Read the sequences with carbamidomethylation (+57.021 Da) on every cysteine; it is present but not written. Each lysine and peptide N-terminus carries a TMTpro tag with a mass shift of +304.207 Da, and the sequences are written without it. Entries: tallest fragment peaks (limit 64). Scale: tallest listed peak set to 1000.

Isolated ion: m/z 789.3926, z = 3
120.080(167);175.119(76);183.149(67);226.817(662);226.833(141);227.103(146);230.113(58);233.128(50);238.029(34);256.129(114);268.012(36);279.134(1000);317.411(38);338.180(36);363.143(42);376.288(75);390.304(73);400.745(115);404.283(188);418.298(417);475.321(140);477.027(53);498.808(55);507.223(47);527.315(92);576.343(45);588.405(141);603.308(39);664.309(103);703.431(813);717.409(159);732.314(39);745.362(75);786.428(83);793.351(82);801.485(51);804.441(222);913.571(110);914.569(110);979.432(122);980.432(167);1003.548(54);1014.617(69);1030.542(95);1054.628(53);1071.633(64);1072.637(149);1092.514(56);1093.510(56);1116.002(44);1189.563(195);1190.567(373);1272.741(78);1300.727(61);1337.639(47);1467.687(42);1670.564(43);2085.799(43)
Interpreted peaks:
- y1 +R, 175.119
- y2 +Y, 338.180
- y4 +YY, 664.309
- y5 +E, 793.351
- y6 +W, 979.432
- y7 +L, 1092.514
- y8 +P, 1189.563
- b1 +L, 418.298
- b4 +PSD, 717.409
- b5 +S, 804.441
- b7 +PE, 1030.542
- b5-H2O, 786.428
- a1, 390.304
- F immonium, 120.080
- y7 13C, 1093.510
Peptide: LPSDSPEFPLWEYYYR
ID confidence: very strong, 99%
Elemental formula: C108[13C]7H157N21[15N]2O31
Calculated mass: 2365.1591 Da
Precursor mass error: -1.3 ppm
Intensity explained: 25%
Backbone bonds with an ion: 11 of 15
Residues whose order the peaks leave open: P2-D4, P6-E7

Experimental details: Proteins were digested with trypsin. Source instrument: Orbitrap Fusion Lumos.